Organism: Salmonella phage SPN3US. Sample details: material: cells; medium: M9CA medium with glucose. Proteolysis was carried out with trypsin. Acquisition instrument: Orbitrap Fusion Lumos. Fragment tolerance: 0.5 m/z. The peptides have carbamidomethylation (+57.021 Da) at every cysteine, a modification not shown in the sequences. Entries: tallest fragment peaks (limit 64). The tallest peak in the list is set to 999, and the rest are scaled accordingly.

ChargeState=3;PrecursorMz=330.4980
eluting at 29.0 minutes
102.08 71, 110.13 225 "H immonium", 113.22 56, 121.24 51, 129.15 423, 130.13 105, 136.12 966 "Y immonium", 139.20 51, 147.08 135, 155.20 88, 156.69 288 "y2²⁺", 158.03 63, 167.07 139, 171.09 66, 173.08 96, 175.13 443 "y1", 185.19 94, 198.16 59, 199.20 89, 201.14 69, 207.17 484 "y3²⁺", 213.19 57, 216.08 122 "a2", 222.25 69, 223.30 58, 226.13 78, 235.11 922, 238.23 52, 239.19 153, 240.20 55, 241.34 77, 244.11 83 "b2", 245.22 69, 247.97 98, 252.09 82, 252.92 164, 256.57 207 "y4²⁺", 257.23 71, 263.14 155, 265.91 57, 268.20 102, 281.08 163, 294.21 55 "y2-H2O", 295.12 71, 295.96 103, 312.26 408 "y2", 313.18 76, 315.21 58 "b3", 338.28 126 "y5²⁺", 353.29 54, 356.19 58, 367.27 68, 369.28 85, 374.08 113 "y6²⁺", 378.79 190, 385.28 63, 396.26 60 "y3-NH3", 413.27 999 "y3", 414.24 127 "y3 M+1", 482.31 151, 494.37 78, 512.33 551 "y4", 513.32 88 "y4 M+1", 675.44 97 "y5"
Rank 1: NEAYVTHR
Assignment confidence: 99%
Chemical formula: C42H64N14O14
Intensity explained: 52%
Bonds covered: 6 of 7
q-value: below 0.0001